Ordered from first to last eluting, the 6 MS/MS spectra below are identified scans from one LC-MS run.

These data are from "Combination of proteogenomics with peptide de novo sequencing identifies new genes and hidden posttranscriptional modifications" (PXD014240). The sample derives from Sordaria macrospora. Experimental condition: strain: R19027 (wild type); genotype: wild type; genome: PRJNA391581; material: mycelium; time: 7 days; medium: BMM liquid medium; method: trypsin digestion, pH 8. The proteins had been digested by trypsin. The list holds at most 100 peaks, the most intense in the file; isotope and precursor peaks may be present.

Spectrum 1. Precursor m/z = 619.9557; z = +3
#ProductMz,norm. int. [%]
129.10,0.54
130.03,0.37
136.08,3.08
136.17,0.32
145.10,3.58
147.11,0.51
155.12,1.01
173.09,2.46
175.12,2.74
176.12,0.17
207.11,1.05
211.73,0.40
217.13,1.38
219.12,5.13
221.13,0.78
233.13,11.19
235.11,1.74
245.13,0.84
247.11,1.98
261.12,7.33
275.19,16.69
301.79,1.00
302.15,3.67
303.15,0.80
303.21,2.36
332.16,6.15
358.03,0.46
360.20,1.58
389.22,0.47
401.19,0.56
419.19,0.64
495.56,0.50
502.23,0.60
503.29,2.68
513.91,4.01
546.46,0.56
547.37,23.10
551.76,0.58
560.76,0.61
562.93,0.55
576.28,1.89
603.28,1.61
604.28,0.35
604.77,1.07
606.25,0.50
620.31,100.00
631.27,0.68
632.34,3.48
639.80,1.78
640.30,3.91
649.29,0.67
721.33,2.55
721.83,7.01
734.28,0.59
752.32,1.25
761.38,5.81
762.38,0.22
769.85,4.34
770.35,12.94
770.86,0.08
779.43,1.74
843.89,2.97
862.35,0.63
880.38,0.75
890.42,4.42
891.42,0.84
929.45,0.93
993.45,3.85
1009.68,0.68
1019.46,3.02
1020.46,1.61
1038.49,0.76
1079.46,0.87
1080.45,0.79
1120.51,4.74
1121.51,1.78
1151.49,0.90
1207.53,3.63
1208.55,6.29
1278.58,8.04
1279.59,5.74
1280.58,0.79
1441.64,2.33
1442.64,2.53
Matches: {"ATFPYASTEEEEAERK": 0.99}
Source protein: HTH APSES-type domain-containing protein (SMACR_04680, A0A8S8ZTE3) | Position in protein: 102-117 | Protein's organism: Sordaria macrospora
Fragment annotation:
* 1278.58 = y11
* 332.16 = int. PYA
* 761.38 = y6
* 1279.59 = y11 M+1
* 1120.51 = y9
* 890.42 = y7
* 769.85 = y13++
* 302.15 = b3-H2O
* 1207.53 = y10
* 145.10 = a2
* 632.34 = y5
* 136.08 = imm Y
* 1019.46 = y8
* 503.29 = y4
* 721.33 = y12++
* 1442.64 = y12 M+1
* 173.09 = b2
* 303.21 = y2
* 1441.64 = y12
* 639.80 = y11++
* 1121.51 = y9 M+1
* 1020.46 = y8 M+1
* 1079.46 = b10-H2O
* 891.42 = y7 M+1
* 303.15 = b3-H2O M+1
* 419.19 = int. PYAS
* 560.76 = y9++
* 551.76 = y9-H2O++
* 129.10 = y1-H2O
* 147.11 = y1
* 604.28 = y10++
* 762.38 = y6 M+1

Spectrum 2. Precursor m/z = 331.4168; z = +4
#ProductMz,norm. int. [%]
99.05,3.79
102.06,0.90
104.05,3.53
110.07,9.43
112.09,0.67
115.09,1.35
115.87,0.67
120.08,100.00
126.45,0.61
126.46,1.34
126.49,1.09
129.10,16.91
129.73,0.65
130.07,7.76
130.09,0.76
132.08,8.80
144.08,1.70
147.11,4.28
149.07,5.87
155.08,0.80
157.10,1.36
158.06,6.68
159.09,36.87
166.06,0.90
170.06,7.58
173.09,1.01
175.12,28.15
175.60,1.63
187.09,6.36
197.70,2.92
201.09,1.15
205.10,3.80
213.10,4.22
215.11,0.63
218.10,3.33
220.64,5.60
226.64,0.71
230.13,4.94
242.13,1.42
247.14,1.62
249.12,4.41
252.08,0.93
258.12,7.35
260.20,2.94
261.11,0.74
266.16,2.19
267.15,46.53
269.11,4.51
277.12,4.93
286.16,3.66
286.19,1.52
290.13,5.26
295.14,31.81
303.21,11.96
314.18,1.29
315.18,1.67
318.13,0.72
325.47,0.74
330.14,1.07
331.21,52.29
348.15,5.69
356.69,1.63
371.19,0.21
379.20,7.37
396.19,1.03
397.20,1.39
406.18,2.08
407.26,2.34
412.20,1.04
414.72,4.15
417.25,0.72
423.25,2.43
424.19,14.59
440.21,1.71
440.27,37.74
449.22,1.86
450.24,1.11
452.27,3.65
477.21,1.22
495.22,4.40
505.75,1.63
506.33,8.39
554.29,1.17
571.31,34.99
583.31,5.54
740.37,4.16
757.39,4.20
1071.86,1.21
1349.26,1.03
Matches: {"FFEAAWMHKR": 0.99}
Source protein: Xylosidase/arabinosidase (SMACR_06817, A0A8S8ZLJ4) | Position in protein: 227-236 | Protein's organism: Sordaria macrospora
Fragment annotation:
* 120.08 = imm F
* 267.15 = a2
* 440.27 = y3
* 159.09 = imm W
* 571.31 = y4
* 295.14 = b2
* 175.12 = y1
* 424.19 = b3
* 303.21 = y2
* 110.07 = imm H
* 379.20 = y5++
* 258.12 = int. AW
* 348.15 = int. FEA
* 220.64 = y3++
* 290.13 = int. WM-CO
* 230.13 = int. AW-CO
* 277.12 = int. FE
* 269.11 = int. MH
* 249.12 = int. FE-CO
* 495.22 = b4
* 757.39 = y5
* 740.37 = y5-NH3
* 414.72 = y6++
* 286.16 = y4++
* 104.05 = imm M
* 423.25 = y3-NH3
* 266.16 = int. HK
* 406.18 = b3-H2O
* 505.75 = y8-H2O++
* 286.19 = y2-NH3
* 397.20 = int. MHK
* 477.21 = b4-H2O
* 554.29 = y4-NH3
* 201.09 = int. EA
* 450.24 = y7++
* 330.14 = int. FEA-H2O
* 396.19 = a3
* 173.09 = int. EA-CO
* 102.06 = imm E
* 318.13 = int. WM
* 112.09 = imm R-NH3

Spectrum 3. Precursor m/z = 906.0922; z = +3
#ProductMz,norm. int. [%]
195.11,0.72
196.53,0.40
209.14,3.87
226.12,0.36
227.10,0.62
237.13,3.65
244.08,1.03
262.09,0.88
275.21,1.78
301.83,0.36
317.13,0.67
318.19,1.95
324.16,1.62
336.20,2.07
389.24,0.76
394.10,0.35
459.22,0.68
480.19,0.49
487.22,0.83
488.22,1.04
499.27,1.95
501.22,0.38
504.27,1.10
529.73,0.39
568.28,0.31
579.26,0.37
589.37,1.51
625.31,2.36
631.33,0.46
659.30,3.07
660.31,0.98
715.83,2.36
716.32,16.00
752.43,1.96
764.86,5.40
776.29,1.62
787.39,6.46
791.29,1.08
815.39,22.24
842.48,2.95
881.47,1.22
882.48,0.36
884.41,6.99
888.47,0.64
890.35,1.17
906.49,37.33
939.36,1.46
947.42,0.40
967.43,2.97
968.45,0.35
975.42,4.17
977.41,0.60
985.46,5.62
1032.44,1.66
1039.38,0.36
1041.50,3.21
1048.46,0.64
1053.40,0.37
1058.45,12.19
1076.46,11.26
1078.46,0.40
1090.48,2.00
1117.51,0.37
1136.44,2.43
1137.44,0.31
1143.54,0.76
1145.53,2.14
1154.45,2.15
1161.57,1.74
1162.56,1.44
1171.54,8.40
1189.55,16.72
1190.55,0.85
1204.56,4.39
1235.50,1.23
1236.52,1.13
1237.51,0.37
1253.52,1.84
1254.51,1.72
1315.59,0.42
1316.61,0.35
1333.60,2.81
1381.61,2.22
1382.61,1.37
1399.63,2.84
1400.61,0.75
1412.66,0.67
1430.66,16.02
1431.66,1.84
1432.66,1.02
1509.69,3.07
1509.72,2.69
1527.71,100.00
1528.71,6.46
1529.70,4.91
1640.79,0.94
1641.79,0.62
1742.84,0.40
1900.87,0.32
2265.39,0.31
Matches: {"HVVYC[Carbamidomethyl]GVC[Carbamidomethyl]TLPPEYC[Carbamidomethyl]EYGGTVKK": 0.99}
Source protein: Translation machinery-associated protein 22 (SMACR_00465, A0A8S9A0H2) | Position in protein: 8-30 | Protein's organism: Sordaria macrospora
Fragment annotation:
* 1527.71 = y13
* 815.39 = b7
* 1189.55 = b10
* 1430.66 = y12
* 716.32 = b6
* 1058.45 = b9-H2O
* 1076.46 = b9
* 1171.54 = b10-H2O
* 1528.71 = y13 M+1
* 787.39 = a7
* 1204.56 = y10
* 975.42 = b8
* 209.14 = a2
* 237.13 = b2
* 1041.50 = y9
* 1509.69 = y13-H2O
* 659.30 = b5
* 1333.60 = y11
* 715.83 = y12++
* 336.20 = b3
* 752.43 = y7
* 318.19 = b3-H2O
* 499.27 = b4
* 1431.66 = y12 M+1
* 275.21 = y2
* 776.29 = int. PPEYC[Carbamidomethyl]E
* 324.16 = int. PPE
* 589.37 = y6
* 881.47 = y8
* 488.22 = b8++
* 244.08 = int. C[Carbamidomethyl]T-H2O
* 1432.66 = y12 M+2
* 1640.79 = y14
* 262.09 = int. C[Carbamidomethyl]T
* 1190.55 = b10 M+1
* 195.11 = int. PP
* 1412.66 = y12-H2O
* 317.13 = int. C[Carbamidomethyl]GV
* 1048.46 = a9
* 227.10 = int. PE
* 1641.79 = y14 M+1
* 480.19 = int. VYC[Carbamidomethyl]G
* 1315.59 = y11-H2O
* 947.42 = a8
* 529.73 = b9-H2O++

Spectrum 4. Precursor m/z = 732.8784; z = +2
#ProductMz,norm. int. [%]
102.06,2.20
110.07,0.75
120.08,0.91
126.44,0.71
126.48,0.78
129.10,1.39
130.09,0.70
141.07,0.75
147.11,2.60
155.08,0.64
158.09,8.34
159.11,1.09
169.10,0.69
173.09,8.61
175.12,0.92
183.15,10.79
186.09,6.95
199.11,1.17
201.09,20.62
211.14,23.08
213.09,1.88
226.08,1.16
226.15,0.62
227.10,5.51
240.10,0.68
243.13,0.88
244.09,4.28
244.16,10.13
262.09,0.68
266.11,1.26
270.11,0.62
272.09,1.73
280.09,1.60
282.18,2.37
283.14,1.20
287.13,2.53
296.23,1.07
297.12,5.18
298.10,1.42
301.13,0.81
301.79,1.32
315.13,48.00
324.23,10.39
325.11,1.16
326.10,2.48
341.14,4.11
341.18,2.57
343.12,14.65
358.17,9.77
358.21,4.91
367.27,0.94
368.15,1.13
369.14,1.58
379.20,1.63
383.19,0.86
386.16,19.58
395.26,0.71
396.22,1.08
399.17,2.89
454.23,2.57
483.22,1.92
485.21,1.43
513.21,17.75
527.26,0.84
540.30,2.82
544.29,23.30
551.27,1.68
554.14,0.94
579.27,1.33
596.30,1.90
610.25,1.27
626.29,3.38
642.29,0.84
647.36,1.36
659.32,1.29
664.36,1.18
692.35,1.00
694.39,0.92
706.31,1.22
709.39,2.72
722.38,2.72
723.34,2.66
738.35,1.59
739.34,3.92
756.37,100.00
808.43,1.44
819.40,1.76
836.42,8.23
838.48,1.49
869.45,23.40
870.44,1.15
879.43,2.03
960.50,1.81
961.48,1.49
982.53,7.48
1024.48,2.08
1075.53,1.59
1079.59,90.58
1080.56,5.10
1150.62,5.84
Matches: {"AENAPIIPDWNPK": 0.99}
Source protein: Uncharacterized protein (SMACR_01839, A0A8S9A0M4) | Position in protein: 204-216 | Protein's organism: Sordaria macrospora
Fragment annotation:
* 756.37 = y6
* 1079.59 = y9
* 315.13 = b3
* 869.45 = y7
* 544.29 = y4
* 211.14 = int. PI
* 201.09 = b2
* 386.16 = b4
* 513.21 = int. PDWN
* 183.15 = int. PI-CO
* 324.23 = int. PII
* 244.16 = y2
* 173.09 = a2
* 158.09 = int. NA-CO
* 982.53 = y8
* 186.09 = int. NA
* 1150.62 = y10
* 297.12 = b3-H2O
* 358.21 = y3
* 244.09 = int. EN
* 739.34 = y6-NH3
* 399.17 = int. PDW
* 540.30 = y9++
* 722.38 = int. PIIPDW
* 709.39 = b7
* 147.11 = y1
* 341.18 = y3-NH3
* 287.13 = a3
* 282.18 = int. API
* 102.06 = imm E
* 483.22 = b5
* 596.30 = b6
* 213.09 = int. PD
* 738.35 = y6-H2O
* 369.14 = b4-NH3
* 298.10 = b3-NH3
* 129.10 = y1-H2O
* 579.27 = b6-NH3
* 659.32 = y5
* 283.14 = int. NAP
* 226.08 = int. EN-H2O
* 368.15 = b4-H2O
* 396.22 = int. NAPI
* 692.35 = b7-NH3
* 527.26 = y4-NH3
* 642.29 = y5-NH3
* 301.13 = int. WN
* 130.09 = y1-NH3
* 169.10 = int. AP
* 226.15 = y2-H2O

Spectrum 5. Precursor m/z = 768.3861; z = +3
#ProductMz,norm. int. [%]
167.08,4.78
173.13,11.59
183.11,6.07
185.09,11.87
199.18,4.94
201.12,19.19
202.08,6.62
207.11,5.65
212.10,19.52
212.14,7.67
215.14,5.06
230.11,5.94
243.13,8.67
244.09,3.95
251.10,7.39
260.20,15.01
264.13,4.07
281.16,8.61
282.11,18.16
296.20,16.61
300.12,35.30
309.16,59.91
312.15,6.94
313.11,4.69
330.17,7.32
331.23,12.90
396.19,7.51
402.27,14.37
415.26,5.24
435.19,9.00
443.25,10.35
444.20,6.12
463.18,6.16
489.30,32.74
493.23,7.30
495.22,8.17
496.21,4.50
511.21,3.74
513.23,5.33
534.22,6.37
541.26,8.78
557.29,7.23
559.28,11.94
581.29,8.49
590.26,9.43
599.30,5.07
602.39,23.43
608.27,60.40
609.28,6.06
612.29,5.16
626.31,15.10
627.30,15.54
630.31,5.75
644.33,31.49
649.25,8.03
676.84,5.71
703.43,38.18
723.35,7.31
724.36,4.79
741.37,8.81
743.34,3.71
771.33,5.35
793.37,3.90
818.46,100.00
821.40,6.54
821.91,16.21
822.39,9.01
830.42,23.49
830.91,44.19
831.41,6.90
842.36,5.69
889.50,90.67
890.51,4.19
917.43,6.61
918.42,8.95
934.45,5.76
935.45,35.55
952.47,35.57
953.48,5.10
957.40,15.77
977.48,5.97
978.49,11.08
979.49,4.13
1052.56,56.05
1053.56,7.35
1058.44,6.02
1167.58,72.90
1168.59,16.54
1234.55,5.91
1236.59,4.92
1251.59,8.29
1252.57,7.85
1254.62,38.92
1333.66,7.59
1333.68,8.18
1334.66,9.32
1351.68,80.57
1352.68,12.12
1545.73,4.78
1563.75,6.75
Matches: {"LSLENSPPNPSDYADTLSAAIK": 0.99}
Source protein: TAP42 protein (SMACR_00948, A0A8S8ZRS1) | Position in protein: 96-117 | Protein's organism: Sordaria macrospora
Fragment annotation:
* 818.46 = y8
* 889.50 = y9
* 1351.68 = y13
* 1167.58 = y11
* 608.27 = int. PPNPSD
* 309.16 = int. PPN
* 1052.56 = y10
* 1254.62 = y12
* 703.43 = y7
* 952.47 = b9
* 935.45 = b9-NH3
* 300.12 = int. PSD
* 489.30 = y5
* 644.33 = b6
* 830.42 = y16++
* 602.39 = y6
* 212.10 = int. PN
* 201.12 = b2
* 282.11 = int. PSD-H2O
* 296.20 = b3-H2O
* 1168.59 = y11 M+1
* 821.91 = y16-NH3++
* 627.30 = b6-NH3
* 626.31 = b6-H2O
* 260.20 = y2
* 402.27 = y4
* 331.23 = y3
* 1352.68 = y13 M+1
* 185.09 = int. SP
* 173.13 = a2
* 443.25 = b4
* 1334.66 = y13-NH3
* 741.37 = b7
* 243.13 = int. LE
* 1251.59 = b12
* 649.25 = int. PSDYAD
* 1333.66 = y13-H2O
* 396.19 = int. NSPP
* 1053.56 = y10 M+1
* 330.17 = int. SLE
* 557.29 = b5
* 312.15 = int. SLE-H2O
* 202.08 = int. NS
* 821.40 = b8-NH3
* 534.22 = int. PSDYA
* 463.18 = int. PSDY
* 183.11 = b2-H2O
* 609.28 = int. PPNPSD M+1
* 230.11 = int. SAA
* 1234.55 = b12-NH3
* 415.26 = a4
* 953.48 = b9 M+1
* 215.14 = int. TL
* 167.08 = int. SP-H2O
* 1545.73 = y15-NH3
* 890.51 = y9 M+1
* 244.09 = int. EN
* 511.21 = int. PNPSD

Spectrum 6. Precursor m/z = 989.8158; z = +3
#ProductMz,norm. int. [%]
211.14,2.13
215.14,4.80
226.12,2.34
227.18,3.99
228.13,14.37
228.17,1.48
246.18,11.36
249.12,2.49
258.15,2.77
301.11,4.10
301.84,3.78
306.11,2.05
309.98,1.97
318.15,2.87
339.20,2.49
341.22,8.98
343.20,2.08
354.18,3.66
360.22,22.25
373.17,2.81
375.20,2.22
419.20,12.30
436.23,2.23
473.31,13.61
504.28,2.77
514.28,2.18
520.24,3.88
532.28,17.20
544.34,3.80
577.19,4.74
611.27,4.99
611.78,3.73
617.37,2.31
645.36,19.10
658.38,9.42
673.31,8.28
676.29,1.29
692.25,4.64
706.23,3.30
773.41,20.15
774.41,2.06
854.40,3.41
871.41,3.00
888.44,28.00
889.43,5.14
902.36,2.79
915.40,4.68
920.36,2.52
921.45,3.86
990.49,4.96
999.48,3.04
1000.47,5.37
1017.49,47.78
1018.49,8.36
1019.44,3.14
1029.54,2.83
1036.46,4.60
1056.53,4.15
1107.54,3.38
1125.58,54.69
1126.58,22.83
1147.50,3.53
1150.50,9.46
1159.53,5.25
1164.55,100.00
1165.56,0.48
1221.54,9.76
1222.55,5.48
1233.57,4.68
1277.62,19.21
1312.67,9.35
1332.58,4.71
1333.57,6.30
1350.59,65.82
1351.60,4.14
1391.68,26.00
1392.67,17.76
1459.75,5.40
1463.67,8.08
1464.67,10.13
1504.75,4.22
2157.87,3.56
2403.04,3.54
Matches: {"ITGM[Oxidation]LLEM[Oxidation]DNAELINLFEDDNALNVK": 0.99}
Source protein: Polyadenylate-binding protein (SMACR_03445, A0A8S8ZXM2) | Position in protein: 695-720 | Protein's organism: Sordaria macrospora
Fragment annotation:
* 1164.55 = y10
* 1350.59 = b12
* 1017.49 = y9
* 888.44 = y8
* 1391.68 = y12
* 360.22 = y3
* 773.41 = y7
* 1277.62 = y11
* 645.36 = b6
* 532.28 = b5
* 228.13 = int. IN
* 473.31 = y4
* 419.20 = b4
* 246.18 = y2
* 1464.67 = b13 M+1
* 1221.54 = b11
* 1150.50 = b10
* 658.38 = y6
* 341.22 = int. LIN
* 1018.49 = y9 M+1
* 1463.67 = b13
* 1333.57 = b12-NH3
* 1000.47 = y9-NH3
* 215.14 = b2
* 1332.58 = b12-H2O
* 1036.46 = b9
* 1504.75 = y13
* 1351.60 = b12 M+1
* 301.11 = int. DNA
* 227.18 = int. LL
* 921.45 = b8
* 544.34 = y5
* 999.48 = y9-H2O
* 871.41 = y8-NH3
* 318.15 = int. GM[Oxidation]L
* 617.37 = a6
* 375.20 = int. NLF
* 514.28 = b5-H2O
* 343.20 = y3-NH3
* 774.41 = y7 M+1
* 306.11 = int. TGM[Oxidation]
* 228.17 = y2-H2O
* 1165.56 = y10 M+1